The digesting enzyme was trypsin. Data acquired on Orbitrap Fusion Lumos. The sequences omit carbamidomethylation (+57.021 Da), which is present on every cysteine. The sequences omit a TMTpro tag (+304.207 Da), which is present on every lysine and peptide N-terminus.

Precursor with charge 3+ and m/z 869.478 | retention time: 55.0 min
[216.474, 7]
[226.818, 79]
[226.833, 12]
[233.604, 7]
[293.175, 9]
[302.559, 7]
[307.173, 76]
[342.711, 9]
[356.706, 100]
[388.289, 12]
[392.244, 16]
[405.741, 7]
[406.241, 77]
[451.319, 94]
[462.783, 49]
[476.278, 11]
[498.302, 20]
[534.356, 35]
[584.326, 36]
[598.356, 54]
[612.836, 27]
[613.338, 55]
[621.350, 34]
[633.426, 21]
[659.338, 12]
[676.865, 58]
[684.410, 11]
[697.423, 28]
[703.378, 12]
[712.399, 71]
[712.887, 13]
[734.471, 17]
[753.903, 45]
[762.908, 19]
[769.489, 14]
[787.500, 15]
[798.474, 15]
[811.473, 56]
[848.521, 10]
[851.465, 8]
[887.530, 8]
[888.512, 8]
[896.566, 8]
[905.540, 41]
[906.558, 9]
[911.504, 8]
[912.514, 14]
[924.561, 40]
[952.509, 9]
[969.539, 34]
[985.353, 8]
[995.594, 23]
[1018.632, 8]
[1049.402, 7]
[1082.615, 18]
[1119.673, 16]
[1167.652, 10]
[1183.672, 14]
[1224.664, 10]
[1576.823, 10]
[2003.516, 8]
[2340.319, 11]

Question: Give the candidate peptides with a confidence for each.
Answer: NGHVVIAGDGQATLGNTVM[Oxidation]K (0.99)

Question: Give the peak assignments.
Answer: 451.319: y1 | 598.356: y2 | 697.423: y3 | 798.474: y4 | 912.514: y5 | 969.539: y6 | 1082.615: y7 | 1183.672: y8 | 476.278: b2 | 613.338: b3 | 307.173: b3^2 | 356.706: b4^2 | 811.473: b5 | 406.241: b5^2 | 924.561: b6 | 462.783: b6^2 | 995.594: b7 | 498.302: b7^2 | 1167.652: b9 | 584.326: b9^2 | 1224.664: b10 | 612.836: b10^2 | 676.865: b11^2 | 762.908: b13^2 | 534.356: y2-CH4SO | 633.426: y3-CH4SO | 734.471: y4-CH4SO | 848.521: y5-CH4SO | 905.540: y6-CH4SO | 952.509: y6-NH3 | 1119.673: y8-CH4SO | 703.378: b12-H2O^2 | 753.903: b13-H2O^2 | 896.566: a6